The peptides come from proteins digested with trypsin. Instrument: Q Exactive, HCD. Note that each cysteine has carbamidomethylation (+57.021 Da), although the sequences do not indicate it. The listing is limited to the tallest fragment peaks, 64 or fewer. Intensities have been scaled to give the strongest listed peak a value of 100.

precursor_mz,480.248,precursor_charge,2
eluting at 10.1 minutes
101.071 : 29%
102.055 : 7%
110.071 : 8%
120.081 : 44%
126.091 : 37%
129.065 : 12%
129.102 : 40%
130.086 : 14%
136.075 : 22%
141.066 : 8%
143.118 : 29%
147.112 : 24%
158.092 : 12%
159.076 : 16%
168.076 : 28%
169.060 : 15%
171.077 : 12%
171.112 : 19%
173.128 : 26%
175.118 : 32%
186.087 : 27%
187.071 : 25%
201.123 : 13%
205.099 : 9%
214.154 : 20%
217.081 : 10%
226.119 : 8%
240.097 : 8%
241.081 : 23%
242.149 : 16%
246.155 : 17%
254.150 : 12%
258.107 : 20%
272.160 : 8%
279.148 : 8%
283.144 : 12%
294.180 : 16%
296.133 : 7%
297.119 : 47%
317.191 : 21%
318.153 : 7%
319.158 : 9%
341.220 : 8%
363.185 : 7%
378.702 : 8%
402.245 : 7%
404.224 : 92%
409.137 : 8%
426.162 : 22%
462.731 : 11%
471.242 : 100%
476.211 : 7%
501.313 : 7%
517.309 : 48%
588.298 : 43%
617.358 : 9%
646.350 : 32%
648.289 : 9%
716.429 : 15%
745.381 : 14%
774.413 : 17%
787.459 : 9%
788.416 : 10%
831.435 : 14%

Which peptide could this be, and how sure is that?
- QGQELSAAR (prob. 99%)

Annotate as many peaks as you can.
[(101.071, "a1"), (102.055, "immonium E"), (141.066, "int. SA-H2O"), (158.092, "a2"), (159.076, "int. SA"), (168.076, "b2-H2O"), (169.060, "b2-NH3"), (173.128, "int. LS-CO"), (175.118, "y1"), (186.087, "b2"), (201.123, "int. LS"), (240.097, "int. QE-H2O"), (246.155, "y2"), (254.150, "int. LSA-H2O"), (258.107, "int. QE"), (272.160, "int. LSA"), (296.133, "b3-H2O"), (297.119, "b3-NH3"), (317.191, "y3"), (378.702, "y7-H2O^2+"), (404.224, "y4"), (426.162, "b4-NH3"), (471.242, "prec-H2O^2+"), (517.309, "y5"), (646.350, "y6"), (774.413, "y7"), (831.435, "y8")]

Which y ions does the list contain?
y1, y2, y3, y4, y5, y6, y7 and y8.

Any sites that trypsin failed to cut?
No, none.

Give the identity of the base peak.
The signal at m/z 471.242 is annotated prec-H2O^2+: the whole peptide after loss of water.

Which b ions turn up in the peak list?
b2.